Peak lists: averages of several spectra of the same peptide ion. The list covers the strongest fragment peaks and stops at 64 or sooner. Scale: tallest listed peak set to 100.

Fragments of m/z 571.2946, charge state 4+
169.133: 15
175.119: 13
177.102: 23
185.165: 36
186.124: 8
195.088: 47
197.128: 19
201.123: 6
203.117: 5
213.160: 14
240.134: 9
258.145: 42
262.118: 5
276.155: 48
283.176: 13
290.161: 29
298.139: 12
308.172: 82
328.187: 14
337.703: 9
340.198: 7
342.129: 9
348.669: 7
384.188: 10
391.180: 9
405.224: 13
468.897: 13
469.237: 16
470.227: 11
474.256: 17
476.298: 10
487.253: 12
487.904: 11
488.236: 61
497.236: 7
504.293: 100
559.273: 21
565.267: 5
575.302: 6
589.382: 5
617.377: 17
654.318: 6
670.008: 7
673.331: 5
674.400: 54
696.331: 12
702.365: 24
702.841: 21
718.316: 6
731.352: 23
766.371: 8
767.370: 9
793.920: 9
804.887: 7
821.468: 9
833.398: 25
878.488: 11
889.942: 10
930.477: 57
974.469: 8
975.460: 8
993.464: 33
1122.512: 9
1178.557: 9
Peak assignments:
| m/z | ion |
|---|---|
| 276.155 | y2 |
| 391.180 | y3 |
| 488.236 | y4 |
| 559.273 | y5 |
| 696.331 | y6 |
| 348.669 | y6(2+) |
| 767.370 | y7 |
| 384.188 | y7(2+) |
| 993.464 | y9 |
| 497.236 | y9(2+) |
| 1122.512 | y10 |
| 654.318 | y12(2+) |
| 702.841 | y13(2+) |
| 468.897 | y13(3+) |
| 731.352 | y14(2+) |
| 487.904 | y14(3+) |
| 804.887 | y15(2+) |
| 833.398 | y16(2+) |
| 889.942 | y17(2+) |
| 195.088 | b2 |
| 308.172 | b3 |
| 405.224 | b4 |
| 203.117 | b4(2+) |
| 504.293 | b5 |
| 617.377 | b6 |
| 674.400 | b7 |
| 337.703 | b7(2+) |
| 821.468 | b8 |
| 878.488 | b9 |
| 793.920 | b16(2+) |
| 575.302 | b17(3+) |
| 258.145 | y2-18 |
| 470.227 | y4-18 |
| 975.460 | y9-18 |
| 930.477 | y18-18(2+) |
| 290.161 | b3-18 |
| 476.298 | a5 |
| 589.382 | a6 |
| 169.133 | int PV-28 |
| 185.165 | int VI-28 |
| 186.124 | int GK |
| 197.128 | int PV |
| 213.160 | int VI |
| 262.118 | int GFG |
| 283.176 | int PGK |
| 298.139 | int PEA |
| 340.198 | int GPGK |
| 342.129 | int PN(deam)E |
| 469.237 | y13(3+)+i |
Top candidate: HGIPVIGFGPGKEPEAHAPN(deam)EK
ID confidence: 99%
PTMs: deamidation on N20
Intensity explained: 86%
Source protein: Uncharacterized protein YgeY (ygeY, P65807)
Position in protein: 358-379
Order taken from the database: H1-G2, G11-K12, P14-E15, E21-K22

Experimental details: Taxon: Escherichia coli. MS/MS fragmentation: HCD.